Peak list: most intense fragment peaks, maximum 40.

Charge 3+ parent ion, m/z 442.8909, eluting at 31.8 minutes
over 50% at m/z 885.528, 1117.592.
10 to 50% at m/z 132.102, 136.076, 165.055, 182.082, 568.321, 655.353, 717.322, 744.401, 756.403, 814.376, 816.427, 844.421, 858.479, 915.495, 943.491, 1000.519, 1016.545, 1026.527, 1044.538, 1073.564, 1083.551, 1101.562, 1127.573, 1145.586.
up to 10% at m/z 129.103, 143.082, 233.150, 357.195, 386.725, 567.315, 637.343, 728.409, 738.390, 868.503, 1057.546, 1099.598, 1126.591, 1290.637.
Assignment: TQRRGNMVTTY
Confidence: 0.99
Modifications: none; Elemental formula: C54H91N19O18S; Monoisotopic mass: 1325.6510 Da; From protein: DnaJ homolog subfamily B member 9 (DNAJB9, Q9UBS3); Neutral mass: 1325.651 Da; Order taken from the database: T1-N6
Identified fragments:
- Imm-Y, 136.076
- y1, 182.082
- b6(2+), 357.195
- a7, 816.427
- b7, 844.421
- a8, 915.495
- b8, 943.491
- a9, 1016.545
- b9-H2O, 1026.527
- b9, 1044.538
- a10, 1117.592
- b10-H2O, 1127.573
- b10, 1145.586

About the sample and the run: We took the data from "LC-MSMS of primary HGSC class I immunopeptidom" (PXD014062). Sampled organism(s): Homo sapiens. Recorded for this sample: material: ovarian tumor tissue; clinical group: high-grade serous ovarian carcinoma; extract: MHC class I immunoprecipitated peptides (W6/32). Keep in mind that nobody digested this sample with a protease before measuring it. Run on Q Exactive HF.